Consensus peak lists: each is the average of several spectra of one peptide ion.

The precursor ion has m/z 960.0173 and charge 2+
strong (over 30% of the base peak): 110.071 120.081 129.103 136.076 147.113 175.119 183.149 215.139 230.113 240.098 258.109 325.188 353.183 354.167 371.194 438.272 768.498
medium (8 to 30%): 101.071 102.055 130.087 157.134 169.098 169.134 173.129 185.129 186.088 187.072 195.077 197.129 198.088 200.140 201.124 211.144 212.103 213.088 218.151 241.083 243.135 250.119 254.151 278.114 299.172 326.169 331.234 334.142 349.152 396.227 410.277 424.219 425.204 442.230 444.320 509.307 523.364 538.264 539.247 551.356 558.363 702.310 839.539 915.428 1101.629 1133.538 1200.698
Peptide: QELANYVDFAPLNLLAK [99%]
Elemental formula: C89H139N21O26
Calculated monoisotopic mass: 1918.0200 Da
Matched intensity: 83%
Species: Escherichia coli
Order taken from the database: Q1-E2, N5-Y6, D8-F9, P11-L12
Peak identities:
ion	m/z
y1 +K	147.11
y2 +A	218.15
y3 +L	331.23
y4 +L	444.32
y5 +N	558.36
y7 +PL	768.50
y8 +A	839.54
y10 +DF	1101.63
y11 +V	1200.70
b2 +QE	258.11
b3 +L	371.19
b4 +A	442.23
y1-H2O	129.10
y1-NH3	130.09
y2-H2O	200.14
y2-NH3	201.12
b2-H2O	240.10
b2-NH3	241.08
b3-H2O	353.18
b3-NH3	354.17
b4-H2O	424.22
b4-NH3	425.20
b5-H2O	538.26
b5-NH3	539.25
b6-NH3	702.31
b8-H2O	915.43
b10-H2O	1133.54
a1	101.07
a2	230.11
internal LA-CO	157.13
internal AP	169.10
internal PL-CO	183.15
internal LA	185.13
internal AN	186.09
internal PL	211.14
internal EL-CO	215.14
internal EL	243.14
internal NY-CO	250.12
internal NY	278.11
internal LAN	299.17
internal PLN	325.19
internal DFA	334.14
internal ANY	349.15
internal APLN	396.23
internal PLNL	438.27
internal PLNLL	551.36
immonium E	102.06
immonium F	120.08
immonium Y	136.08

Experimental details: The sample originates from Escherichia coli. MS/MS fragmentation: HCD.